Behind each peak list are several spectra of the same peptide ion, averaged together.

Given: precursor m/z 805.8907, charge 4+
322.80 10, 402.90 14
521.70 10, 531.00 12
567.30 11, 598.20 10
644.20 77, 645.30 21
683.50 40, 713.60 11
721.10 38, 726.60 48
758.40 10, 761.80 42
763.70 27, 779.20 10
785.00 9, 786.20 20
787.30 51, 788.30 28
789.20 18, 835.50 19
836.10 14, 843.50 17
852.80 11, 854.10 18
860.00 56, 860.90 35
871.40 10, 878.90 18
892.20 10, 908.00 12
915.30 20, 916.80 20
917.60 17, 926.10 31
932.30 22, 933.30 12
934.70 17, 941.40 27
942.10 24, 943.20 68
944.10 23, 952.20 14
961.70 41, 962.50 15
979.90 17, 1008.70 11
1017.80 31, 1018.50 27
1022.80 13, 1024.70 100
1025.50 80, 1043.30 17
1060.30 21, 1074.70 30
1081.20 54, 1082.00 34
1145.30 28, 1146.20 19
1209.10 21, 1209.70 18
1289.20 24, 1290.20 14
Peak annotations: 644.20 (y5), 322.80 (y5^2), 402.90 (y6^2), 932.30 (y7), 1060.30 (y8), 531.00 (y8^2), 942.10 (y15^2), 726.60 (b13^2), 761.80 (b14^2), 835.50 (b15^2), 878.90 (b16^2), 943.20 (b17^2), 1024.70 (b18^2), 683.50 (b18^3), 1081.20 (b19^2), 721.10 (b19^3), 1145.30 (b20^2), 1209.10 (b21^2), 1289.20 (b22^2), 860.00 (b22^3), 1022.80 (b26^3), 786.20 (y6-18), 915.30 (y7-17), 1043.30 (y8-17), 645.30 (y5 13C), 933.30 (y7 13C)
Assignment: DLGEEHFKGLVLIAFSQYLQQC[Carbamidomethyl]PFDEH
Assignment confidence: almost certain
Molecular formula: C147H214N36O44S
Theoretical neutral mass: 3219.5335 Da
Matched intensity: 51%
Bonds covered: 12 of 26
From protein: Albumin (ALB, P02769)
Protein's organism: Bos taurus

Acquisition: organism=Bos taurus. Peptides were fragmented with CID. Fragment tolerance: 0.5 m/z.